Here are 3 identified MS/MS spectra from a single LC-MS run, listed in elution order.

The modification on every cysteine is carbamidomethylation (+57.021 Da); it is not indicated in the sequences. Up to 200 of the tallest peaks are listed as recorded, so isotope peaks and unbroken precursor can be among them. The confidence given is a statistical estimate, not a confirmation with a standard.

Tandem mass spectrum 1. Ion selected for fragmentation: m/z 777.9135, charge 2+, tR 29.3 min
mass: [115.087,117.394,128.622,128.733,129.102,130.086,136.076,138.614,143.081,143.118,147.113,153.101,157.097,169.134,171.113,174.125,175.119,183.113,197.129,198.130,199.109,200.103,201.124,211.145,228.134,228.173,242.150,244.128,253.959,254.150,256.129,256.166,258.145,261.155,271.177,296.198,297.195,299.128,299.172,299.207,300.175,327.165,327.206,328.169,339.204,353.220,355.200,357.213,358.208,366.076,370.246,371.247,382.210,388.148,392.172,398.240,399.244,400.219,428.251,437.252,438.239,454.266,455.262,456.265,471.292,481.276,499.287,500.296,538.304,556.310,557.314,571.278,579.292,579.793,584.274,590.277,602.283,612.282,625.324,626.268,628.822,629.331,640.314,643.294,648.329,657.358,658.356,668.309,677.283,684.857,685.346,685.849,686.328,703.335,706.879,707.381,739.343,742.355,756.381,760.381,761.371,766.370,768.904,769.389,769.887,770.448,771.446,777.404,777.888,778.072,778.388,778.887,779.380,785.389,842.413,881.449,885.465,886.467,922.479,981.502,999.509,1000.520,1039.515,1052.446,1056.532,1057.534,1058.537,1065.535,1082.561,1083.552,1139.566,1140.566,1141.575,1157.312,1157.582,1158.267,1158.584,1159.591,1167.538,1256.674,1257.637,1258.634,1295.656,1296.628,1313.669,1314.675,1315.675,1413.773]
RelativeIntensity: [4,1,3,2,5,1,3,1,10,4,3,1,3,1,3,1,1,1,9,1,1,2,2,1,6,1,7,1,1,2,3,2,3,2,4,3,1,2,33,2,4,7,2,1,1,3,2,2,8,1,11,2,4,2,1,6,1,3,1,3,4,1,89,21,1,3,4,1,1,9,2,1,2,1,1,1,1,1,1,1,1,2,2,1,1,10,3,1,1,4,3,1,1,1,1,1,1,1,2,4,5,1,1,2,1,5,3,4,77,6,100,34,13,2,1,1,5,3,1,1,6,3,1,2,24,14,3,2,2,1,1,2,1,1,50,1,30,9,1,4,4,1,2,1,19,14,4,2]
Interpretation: AAVGVTGNDITTPPNK
Est. probability: 0.99
Identified fragments:
a2	115.087
y1-H2O	129.102
y1-NH3	130.086
b2	143.081
AV-CO internal	143.118
y1	147.113
VG internal	157.097
AV internal	171.113
VT-H2O internal	183.113
TP internal	199.109
VT internal	201.124
AVG internal	228.134
b3	242.150
y2-NH3	244.128
VGV internal	256.166
GVT internal	258.145
y2	261.155
a4	271.177
b4	299.172
b4 isotope	300.175
VGVT internal	357.213
y3	358.208
a5	370.246
a5 isotope	371.247
TGND internal	388.148
b5	398.240
b5 isotope	399.244
y4-H2O	437.252
y4-NH3	438.239
y4	455.262
y4 isotope	456.265
a6	471.292
b6-H2O	481.276
b6	499.287
b7-H2O	538.304
b7	556.310
b7 isotope	557.314
y11 2+	579.292
y11 2+ isotope	579.793
y12 2+	628.822
y13-H2O 2+	648.329
y6	657.358
y6 isotope	658.356
y14 2+	706.879
y14 2+ isotope	707.381
precursor-H2O 2+	768.904
precursor-NH3 2+	769.389
precursor-NH3 2+ isotope	769.887
y7	770.448
y7 isotope	771.446
y8	885.465
y8 isotope	886.467
b11-H2O	981.502
b11	999.509
b11 isotope	1000.520
y10-NH3	1039.515
y10	1056.532
y10 isotope	1057.534
y10 2nd isotope	1058.537
b12-H2O	1082.561
y11-H2O	1139.566
y11-NH3	1140.566
y11-NH3 isotope	1141.575
y11	1157.582
y11 isotope	1158.584
y11 2nd isotope	1159.591
y13-H2O	1295.656
y13-NH3	1296.628
y13	1313.669
y13 isotope	1314.675
y13 2nd isotope	1315.675

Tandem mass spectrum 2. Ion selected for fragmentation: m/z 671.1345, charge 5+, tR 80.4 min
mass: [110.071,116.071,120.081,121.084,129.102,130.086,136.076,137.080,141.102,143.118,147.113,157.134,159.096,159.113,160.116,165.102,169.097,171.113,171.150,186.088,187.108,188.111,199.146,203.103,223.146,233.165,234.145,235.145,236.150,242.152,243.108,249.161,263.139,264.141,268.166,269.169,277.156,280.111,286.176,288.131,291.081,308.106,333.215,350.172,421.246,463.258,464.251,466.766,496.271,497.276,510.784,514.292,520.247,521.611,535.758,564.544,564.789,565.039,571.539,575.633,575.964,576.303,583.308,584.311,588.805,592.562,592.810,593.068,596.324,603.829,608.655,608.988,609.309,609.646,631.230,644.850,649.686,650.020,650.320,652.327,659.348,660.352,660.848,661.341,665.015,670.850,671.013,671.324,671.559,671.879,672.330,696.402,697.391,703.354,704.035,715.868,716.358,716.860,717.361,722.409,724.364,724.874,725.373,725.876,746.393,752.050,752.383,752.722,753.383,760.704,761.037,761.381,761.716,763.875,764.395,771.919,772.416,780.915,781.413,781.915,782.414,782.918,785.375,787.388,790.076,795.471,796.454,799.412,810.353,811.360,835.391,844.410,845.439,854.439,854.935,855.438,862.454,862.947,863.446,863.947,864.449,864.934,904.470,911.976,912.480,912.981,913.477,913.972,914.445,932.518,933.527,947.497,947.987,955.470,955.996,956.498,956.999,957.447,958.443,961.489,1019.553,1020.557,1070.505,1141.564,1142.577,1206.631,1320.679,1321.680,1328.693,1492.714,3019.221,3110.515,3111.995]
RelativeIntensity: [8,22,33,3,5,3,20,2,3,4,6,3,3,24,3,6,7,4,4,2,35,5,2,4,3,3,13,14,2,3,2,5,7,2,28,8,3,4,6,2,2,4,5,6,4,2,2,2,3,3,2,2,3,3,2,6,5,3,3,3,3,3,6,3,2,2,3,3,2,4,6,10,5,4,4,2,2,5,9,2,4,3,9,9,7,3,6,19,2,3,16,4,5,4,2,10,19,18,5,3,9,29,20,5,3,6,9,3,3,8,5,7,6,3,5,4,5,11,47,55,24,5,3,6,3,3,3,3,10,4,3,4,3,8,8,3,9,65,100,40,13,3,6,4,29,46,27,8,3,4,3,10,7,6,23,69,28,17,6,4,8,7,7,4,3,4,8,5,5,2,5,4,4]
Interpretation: FCADHPFLFFIHHVKTNGILFCGRFSSP
Est. probability: 0.90
Identified fragments:
imm(H)	110.071
y1	116.071
imm(F)	120.081
imm(F) isotope	121.084
y2	203.103
a2	280.111
b2	308.106
y9 2+	535.758
b5	631.230
y6	650.320
b19 3+	761.381
b19 3+ isotope	761.716
y7	810.353
y7 isotope	811.360
b13 2+	835.391
y9	1070.505
b19 2+	1141.564
Another precursor seems to contribute: VSVYLQNWSHVLSYVSK/3 at m/z 670.36, with y1 147.113, b2 187.108, y2 234.145, b3 286.176, y3 333.215, y5 583.308, y8 932.518, y9 1019.553

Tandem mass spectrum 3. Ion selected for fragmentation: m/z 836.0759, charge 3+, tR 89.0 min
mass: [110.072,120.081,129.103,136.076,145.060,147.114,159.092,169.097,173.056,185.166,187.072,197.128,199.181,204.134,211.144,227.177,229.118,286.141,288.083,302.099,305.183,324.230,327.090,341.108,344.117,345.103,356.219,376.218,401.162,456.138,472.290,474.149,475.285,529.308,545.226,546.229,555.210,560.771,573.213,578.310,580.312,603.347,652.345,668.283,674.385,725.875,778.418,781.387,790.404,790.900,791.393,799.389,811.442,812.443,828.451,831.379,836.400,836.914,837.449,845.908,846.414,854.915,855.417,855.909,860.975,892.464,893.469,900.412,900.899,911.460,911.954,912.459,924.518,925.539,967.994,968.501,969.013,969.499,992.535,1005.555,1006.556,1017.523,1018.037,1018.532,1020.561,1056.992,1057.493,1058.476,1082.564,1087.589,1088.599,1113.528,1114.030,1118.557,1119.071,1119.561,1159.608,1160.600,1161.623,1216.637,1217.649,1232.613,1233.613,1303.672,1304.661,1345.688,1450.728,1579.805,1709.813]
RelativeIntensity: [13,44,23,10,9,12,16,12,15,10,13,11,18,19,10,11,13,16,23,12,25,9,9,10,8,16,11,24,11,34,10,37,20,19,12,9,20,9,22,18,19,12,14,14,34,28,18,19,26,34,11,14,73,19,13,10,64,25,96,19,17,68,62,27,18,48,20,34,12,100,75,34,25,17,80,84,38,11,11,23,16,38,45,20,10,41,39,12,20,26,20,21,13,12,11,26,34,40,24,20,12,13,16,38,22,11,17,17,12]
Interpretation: DGNGEVLLEEFSEYIHAQVATGK
Est. probability: 0.99
Identified fragments:
imm(H)	110.072
imm(F)	120.081
y1-H2O	129.103
imm(Y)	136.076
a2	145.060
y1	147.114
b2	173.056
GE internal	187.072
LL-CO internal	199.181
y2	204.134
LL internal	227.177
EV internal	229.118
GEV internal	286.141
y3	305.183
b4-NH3	327.090
b4	344.117
LLE internal	356.219
y4	376.218
b5-NH3	456.138
y5	475.285
b6-NH3	555.210
y6	603.347
y12 2+	652.345
b7-NH3	668.283
y7	674.385
y13 2+	725.875
b8-NH3	781.387
y14 2+	790.404
y14 2+ isotope	790.900
y8	811.442
y8 isotope	812.443
y15-H2O 2+	845.908
y15-H2O 2+ isotope	846.414
y15 2+	854.915
y15 2+ isotope	855.417
y16 2+	911.460
y16 2+ isotope	911.954
y16 2+ 2nd isotope	912.459
y9	924.518
y17 2+	967.994
y17 2+ isotope	968.501
y18 2+	1017.523
b19-H2O 2+	1056.992
b19-H2O 2+ isotope	1057.493
y10	1087.589
y10 isotope	1088.599
y11	1216.637
y11 isotope	1217.649
y12	1303.672
y13	1450.728
y14	1579.805

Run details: Species of origin: Mus musculus. Proteolysis was carried out with trypsin. Instrument: Orbitrap Exploris 480; fragmentation: HCD.